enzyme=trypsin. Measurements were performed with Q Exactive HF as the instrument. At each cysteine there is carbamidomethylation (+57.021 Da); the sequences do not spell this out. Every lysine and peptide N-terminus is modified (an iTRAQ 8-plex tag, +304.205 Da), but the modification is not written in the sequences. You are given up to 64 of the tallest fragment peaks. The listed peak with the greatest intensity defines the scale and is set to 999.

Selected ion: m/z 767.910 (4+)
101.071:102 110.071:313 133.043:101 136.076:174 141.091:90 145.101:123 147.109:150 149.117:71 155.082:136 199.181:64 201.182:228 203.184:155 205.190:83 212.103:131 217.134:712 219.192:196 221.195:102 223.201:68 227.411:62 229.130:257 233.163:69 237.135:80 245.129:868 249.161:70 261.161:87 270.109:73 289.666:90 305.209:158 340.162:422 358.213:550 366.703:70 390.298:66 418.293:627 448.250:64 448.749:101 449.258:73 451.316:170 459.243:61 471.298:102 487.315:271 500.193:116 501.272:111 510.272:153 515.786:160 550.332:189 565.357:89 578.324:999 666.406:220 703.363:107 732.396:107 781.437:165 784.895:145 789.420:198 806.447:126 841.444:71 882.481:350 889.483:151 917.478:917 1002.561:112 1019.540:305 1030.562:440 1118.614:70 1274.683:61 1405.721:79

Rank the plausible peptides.
1. LCPGGQLPFLLYGTEVHTDTNK, 0.99

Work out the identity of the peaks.
b2 = 578.324; b6 = 917.478; int. PF = 245.129; int. PF-CO = 217.134; b1 = 418.293; int. LPF = 358.213; b7 = 1030.562; int. PGGQ = 340.162; y5 = 882.481; immonium H = 110.071; y6 = 1019.540; y3 = 666.406; b5 = 789.420; a2 = 550.332; immonium Y = 136.076; y1 = 451.316; y4 = 781.437; intact tag = 305.209; y6++ = 510.272; a6 = 889.483; y11++ = 784.895; int. PG = 155.082; int. PGG = 212.103; a7 = 1002.561; y6-H2O++ = 501.272; y10++ = 703.363; b4 = 732.396; immonium Q = 101.071; int. LPFL = 471.298; immonium C(cam) = 133.043; y2 = 565.357; int. FL = 261.161; int. VH = 237.135; y10 = 1405.721; y12++ = 841.444; y7 = 1118.614; int. FL-CO = 233.163; a1 = 390.298; b9 = 1274.683

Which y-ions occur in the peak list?
y1, y2, y3, y4, y5, y6, y7, y10, y11 and y12.

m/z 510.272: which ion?
The peak at m/z 510.272 belongs to y6++, i.e. the last 6 residues (HTDTNK), charge 2+.